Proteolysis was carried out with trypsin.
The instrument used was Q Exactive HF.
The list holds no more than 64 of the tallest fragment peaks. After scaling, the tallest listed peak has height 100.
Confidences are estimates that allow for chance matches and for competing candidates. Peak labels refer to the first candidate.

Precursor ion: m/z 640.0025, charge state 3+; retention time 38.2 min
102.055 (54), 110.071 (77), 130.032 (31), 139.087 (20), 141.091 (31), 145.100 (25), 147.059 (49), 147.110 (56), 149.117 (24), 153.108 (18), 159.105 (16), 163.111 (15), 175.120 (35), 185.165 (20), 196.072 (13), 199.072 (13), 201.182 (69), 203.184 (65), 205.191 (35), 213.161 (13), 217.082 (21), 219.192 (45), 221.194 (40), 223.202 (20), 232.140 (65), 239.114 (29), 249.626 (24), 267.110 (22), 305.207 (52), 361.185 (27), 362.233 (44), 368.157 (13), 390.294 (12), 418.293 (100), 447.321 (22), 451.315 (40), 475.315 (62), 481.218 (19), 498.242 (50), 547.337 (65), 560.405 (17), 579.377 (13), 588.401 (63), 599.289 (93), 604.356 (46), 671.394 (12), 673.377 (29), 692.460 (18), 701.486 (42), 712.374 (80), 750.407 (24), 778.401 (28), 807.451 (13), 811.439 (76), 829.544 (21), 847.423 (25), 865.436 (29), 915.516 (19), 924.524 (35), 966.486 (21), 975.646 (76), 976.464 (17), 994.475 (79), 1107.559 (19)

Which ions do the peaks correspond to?
175.12 [y1]; 232.14 [y2]; 361.19 [y3]; 498.24 [y4]; 249.63 [y4 2+]; 599.29 [y5]; 712.37 [y6]; 811.44 [y7]; 924.52 [y8]; 418.29 [b1]; 547.34 [b2]; 604.36 [b3]; 778.40 [b4]; 865.44 [b5]; 994.48 [b6]; 1107.56 [b7]; 481.22 [y4-NH3]; 847.42 [b5-H2O]; 976.46 [b6-H2O]; 390.29 [a1]; 750.41 [a4]; 966.49 [a6]; 185.17 [internal-IV-CO]; 199.07 [internal-SE-H2O]; 213.16 [internal-IV]; 217.08 [internal-SE]; 239.11 [internal-TH]; 267.11 [internal-HE]; 368.16 [internal-THE]; 102.06 [imm E]; 110.07 [imm H]

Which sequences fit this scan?
(+304.21)-LEGC(+71.04)SEIVLTHEGR, highly likely

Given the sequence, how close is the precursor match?
theoretical_mz=640.0050; error=-4.0 ppm.

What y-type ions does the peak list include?
y1, y2, y3, y4, y5, y6, y7 and y8.